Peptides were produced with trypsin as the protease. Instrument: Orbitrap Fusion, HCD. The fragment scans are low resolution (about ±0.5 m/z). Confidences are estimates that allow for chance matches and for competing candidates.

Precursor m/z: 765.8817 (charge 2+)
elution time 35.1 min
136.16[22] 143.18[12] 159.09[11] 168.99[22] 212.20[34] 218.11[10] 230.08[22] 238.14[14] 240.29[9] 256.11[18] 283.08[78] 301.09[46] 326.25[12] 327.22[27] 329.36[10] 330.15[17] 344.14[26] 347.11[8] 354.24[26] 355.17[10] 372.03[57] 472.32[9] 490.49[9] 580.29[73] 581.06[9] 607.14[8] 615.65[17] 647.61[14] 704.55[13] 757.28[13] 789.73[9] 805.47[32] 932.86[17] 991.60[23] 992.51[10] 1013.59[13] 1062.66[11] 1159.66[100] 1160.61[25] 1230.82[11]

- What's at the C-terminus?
  K, that is, lysine.

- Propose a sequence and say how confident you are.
  AASAAPAWTGQTAEAK
Confidence: 99%
Other possibilities: none in contention

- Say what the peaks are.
  - 143.18: b2
- 159.09: W immonium
- 212.20: b3-H2O
- 218.11: y2
- 230.08: b3
- 283.08: b4-H2O
- 301.09: b4
- 329.36: y3-H2O
- 330.15: y3-NH3
- 344.14: a5
- 347.11: y3
- 354.24: b5-H2O
- 372.03: b5
- 580.29: y11^2+
- 647.61: y6
- 704.55: y7
- 757.28: prec-H2O^2+
- 805.47: y8
- 991.60: y9
- 992.51: y9 M+1
- 1062.66: y10
- 1159.66: y11
- 1160.61: y11 M+1
- 1230.82: y12

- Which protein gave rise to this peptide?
  Alcohol dehydrogenase (adhA, Q49134), residues 2 to 17.

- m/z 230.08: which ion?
  The identity of the m/z 230.08 peak is b3: the first 3 residues (AAS), charge 1+.

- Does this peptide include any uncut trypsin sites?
  It has none.

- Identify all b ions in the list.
  b2, b3, b4 and b5.